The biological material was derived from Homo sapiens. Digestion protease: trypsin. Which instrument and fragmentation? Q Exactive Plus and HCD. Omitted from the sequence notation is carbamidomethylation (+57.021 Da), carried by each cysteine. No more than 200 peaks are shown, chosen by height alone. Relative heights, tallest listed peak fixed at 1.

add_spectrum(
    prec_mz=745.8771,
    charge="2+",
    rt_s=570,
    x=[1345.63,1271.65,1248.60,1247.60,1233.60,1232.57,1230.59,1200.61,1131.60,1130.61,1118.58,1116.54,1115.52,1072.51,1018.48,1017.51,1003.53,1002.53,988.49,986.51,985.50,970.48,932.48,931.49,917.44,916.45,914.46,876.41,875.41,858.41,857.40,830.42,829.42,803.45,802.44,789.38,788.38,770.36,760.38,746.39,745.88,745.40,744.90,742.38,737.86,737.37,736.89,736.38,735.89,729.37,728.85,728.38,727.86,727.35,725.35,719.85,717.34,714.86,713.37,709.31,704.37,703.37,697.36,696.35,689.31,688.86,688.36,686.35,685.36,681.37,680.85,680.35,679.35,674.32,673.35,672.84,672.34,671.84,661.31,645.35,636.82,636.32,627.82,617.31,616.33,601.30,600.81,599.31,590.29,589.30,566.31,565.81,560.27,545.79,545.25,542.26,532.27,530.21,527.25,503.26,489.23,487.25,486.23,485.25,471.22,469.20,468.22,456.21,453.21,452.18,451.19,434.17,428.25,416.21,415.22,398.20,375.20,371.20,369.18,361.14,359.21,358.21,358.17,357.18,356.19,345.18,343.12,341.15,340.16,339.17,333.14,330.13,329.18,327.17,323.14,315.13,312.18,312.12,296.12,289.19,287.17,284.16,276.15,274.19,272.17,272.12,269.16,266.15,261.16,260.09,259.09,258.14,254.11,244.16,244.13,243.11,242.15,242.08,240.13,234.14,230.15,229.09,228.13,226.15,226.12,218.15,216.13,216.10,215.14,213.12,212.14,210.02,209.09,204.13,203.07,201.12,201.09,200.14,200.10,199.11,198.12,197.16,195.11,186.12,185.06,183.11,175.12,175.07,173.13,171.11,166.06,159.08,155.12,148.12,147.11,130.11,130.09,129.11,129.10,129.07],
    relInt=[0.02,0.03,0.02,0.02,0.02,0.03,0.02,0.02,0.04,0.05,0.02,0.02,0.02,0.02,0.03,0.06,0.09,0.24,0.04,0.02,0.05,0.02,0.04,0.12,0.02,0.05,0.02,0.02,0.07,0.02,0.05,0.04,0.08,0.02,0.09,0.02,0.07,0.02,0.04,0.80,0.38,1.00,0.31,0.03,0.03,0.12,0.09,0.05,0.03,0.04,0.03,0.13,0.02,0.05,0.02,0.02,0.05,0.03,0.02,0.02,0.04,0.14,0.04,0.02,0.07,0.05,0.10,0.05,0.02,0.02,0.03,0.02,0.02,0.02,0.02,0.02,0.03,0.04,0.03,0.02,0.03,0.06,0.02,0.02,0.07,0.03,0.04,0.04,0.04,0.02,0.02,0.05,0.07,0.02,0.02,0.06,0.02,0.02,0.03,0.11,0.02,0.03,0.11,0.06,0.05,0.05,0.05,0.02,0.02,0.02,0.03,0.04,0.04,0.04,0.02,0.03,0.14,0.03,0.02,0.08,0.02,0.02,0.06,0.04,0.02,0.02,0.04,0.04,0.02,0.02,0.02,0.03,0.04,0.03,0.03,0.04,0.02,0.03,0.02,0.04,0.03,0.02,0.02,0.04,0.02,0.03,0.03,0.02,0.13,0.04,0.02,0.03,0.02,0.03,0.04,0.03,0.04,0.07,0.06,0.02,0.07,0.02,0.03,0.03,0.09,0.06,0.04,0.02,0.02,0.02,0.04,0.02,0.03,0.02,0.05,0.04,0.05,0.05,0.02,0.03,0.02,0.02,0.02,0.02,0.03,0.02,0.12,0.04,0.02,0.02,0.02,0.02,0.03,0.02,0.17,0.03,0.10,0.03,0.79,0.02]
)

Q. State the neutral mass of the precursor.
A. It is 1489.740 Da, since (m/z − 1.00728) × 2 gives that value.

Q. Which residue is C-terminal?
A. Lysine (K).

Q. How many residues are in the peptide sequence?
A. 14 amino acid residues.

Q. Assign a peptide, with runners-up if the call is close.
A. DSGTKAEVSIQNNK (prob. 99%)

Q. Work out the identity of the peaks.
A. 147.11 [y1], 261.16 [y2], 375.20 [y3], 503.26 [y4], 616.33 [y5], 703.37 [y6], 802.44 [y7], 931.49 [y8], 1002.53 [y9], 1130.61 [y10], 565.81 [y10++], 688.36 [y13++], 203.07 [b2], 260.09 [b3], 361.14 [b4], 489.23 [b5], 560.27 [b6], 689.31 [b7], 788.38 [b8], 875.41 [b9], 988.49 [b10], 1116.54 [b11], 1230.59 [b12], 129.10 [y1-H2O], 130.09 [y1-NH3], 244.13 [y2-NH3], 358.17 [y3-NH3], 485.25 [y4-H2O], 486.23 [y4-NH3], 599.31 [y5-NH3], 685.36 [y6-H2O], 686.35 [y6-NH3], 914.46 [y8-NH3], 985.50 [y9-NH3], 1271.65 [y12-NH3], 679.35 [y13-H2O++], 185.06 [b2-H2O], 242.08 [b3-H2O], 343.12 [b4-H2O], 471.22 [b5-H2O], 542.26 [b6-H2O], 770.36 [b8-H2O], 857.40 [b9-H2O], 970.48 [b10-H2O], 175.07 [a2], 333.14 [a4], 760.38 [a8], 737.37 [parent-NH3++], 745.88 [parent++], 159.08 [internal GT], 173.13 [internal SI-CO], 183.11 [internal SI-H2O], 200.14 [internal KA], 201.09 [internal AE], 201.12 [internal SI], 212.14 [internal TK-H2O], 229.09 [internal NN], 230.15 [internal TK], 242.15 [internal IQ], 243.11 [internal QN], 269.16 [internal GTK-H2O], 287.17 [internal GTK], 329.18 [internal KAE], 356.19 [internal IQN], 358.21 [internal GTKA], 428.25 [internal KAEV], 130.11 [y1-H2O isotope], 148.12 [y1 isotope], 566.31 [y10++ isotope], 688.86 [y13++ isotope], 737.86 [parent-NH3++ isotope], 858.41 [b9-H2O isotope], 876.41 [b9 isotope], 986.51 [y9-NH3 isotope], 1003.53 [y9 isotope], 1131.60 [y10 isotope]